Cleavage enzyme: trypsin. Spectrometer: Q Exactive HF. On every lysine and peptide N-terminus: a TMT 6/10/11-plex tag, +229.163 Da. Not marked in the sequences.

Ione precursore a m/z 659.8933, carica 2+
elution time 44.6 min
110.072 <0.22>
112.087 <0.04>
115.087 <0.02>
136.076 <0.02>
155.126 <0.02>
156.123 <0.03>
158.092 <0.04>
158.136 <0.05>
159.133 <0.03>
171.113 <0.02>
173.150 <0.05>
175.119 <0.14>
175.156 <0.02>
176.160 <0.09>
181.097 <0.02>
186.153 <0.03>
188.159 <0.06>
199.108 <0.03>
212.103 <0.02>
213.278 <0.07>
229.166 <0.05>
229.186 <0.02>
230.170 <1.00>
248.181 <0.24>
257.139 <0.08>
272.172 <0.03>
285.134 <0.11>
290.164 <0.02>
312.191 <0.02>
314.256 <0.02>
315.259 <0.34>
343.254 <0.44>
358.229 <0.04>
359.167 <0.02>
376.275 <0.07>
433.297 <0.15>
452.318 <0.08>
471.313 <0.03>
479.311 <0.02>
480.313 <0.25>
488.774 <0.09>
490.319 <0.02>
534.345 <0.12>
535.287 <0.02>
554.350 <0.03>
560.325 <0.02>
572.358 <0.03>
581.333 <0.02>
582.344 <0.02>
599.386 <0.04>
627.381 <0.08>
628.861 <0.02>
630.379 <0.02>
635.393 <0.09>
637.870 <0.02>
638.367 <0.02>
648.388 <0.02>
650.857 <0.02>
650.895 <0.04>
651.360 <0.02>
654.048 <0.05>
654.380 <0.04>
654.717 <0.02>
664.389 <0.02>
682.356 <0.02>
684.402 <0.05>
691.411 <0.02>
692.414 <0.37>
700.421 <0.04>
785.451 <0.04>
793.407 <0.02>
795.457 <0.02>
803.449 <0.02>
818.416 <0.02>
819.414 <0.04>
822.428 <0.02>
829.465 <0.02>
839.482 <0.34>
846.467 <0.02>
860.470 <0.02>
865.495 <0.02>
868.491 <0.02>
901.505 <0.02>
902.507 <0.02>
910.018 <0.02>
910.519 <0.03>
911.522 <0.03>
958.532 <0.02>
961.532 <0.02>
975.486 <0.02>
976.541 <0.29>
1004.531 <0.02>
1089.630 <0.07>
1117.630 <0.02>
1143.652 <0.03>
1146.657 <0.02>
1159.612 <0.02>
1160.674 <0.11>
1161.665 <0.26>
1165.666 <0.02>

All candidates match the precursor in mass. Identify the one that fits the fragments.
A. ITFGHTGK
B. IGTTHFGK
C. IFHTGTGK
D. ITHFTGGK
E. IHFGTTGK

The answer is E, IHFGTTGK.

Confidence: confident
Interpreted peaks:
m/z 110.072: Imm-H
m/z 230.170: cleaved tag
m/z 257.139: int(HF-CO)
m/z 285.134: int(HF)
m/z 315.259: a1
m/z 343.254: b1
m/z 376.275: y1
m/z 433.297: y2
m/z 452.318: a2
m/z 480.313: b2
m/z 488.774: y7²⁺
m/z 534.345: y3
m/z 599.386: a3
m/z 627.381: b3
m/z 635.393: y4
m/z 650.895: precursor-H2O²⁺
m/z 684.402: b4
m/z 692.414: y5
m/z 785.451: b5
m/z 839.482: y6
m/z 868.491: b6-H2O
m/z 958.532: y7-H2O
m/z 976.541: y7